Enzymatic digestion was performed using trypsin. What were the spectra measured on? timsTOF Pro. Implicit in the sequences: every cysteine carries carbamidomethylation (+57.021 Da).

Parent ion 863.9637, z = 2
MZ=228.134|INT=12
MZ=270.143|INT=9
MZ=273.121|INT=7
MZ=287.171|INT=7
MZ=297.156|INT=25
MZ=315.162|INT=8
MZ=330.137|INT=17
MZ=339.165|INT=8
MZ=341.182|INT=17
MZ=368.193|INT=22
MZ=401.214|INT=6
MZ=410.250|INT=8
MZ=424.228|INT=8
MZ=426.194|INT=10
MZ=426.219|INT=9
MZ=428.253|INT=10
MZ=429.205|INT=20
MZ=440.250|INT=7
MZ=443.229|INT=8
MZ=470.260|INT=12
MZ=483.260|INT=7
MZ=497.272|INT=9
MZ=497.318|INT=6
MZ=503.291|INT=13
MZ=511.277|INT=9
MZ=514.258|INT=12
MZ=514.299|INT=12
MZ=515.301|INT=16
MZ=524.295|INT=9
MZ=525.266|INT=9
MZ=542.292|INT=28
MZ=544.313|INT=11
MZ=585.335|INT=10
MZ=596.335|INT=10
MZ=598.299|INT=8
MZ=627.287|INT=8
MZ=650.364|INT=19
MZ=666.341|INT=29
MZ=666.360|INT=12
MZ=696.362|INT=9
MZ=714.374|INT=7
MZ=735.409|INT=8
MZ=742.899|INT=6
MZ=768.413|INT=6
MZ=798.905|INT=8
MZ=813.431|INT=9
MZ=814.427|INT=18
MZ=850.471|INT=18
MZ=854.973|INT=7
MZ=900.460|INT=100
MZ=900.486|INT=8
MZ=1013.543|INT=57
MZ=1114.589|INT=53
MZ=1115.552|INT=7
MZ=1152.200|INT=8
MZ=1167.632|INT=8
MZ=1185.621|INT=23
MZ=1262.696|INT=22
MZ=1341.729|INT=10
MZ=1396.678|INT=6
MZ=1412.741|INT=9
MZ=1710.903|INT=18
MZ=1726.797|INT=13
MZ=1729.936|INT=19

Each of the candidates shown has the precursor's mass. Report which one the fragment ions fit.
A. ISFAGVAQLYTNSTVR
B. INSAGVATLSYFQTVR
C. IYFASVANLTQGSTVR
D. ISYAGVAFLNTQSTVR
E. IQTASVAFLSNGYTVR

B - INSAGVATLSYFQTVR. Compare the matched b and y ions: 0 for A, 14 for B, 1 for C, 0 for D and 0 for E.

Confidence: almost certain, 99%
What each peak is:
503.29,y4
650.36,y5
813.43,y6
900.46,y7
1013.54,y8
1114.59,y9
1185.62,y10
1341.73,y12
1412.74,y13
228.13,b2
315.16,b3
443.23,b5
542.29,b6
714.37,b8
1167.63,y10-H2O
798.91,y15-NH3²⁺
297.16,b3-H2O
368.19,b4-H2O
426.19,b5-NH3
525.27,b6-NH3
696.36,b8-H2O
287.17,a3
514.30,a6
273.12,NSA internal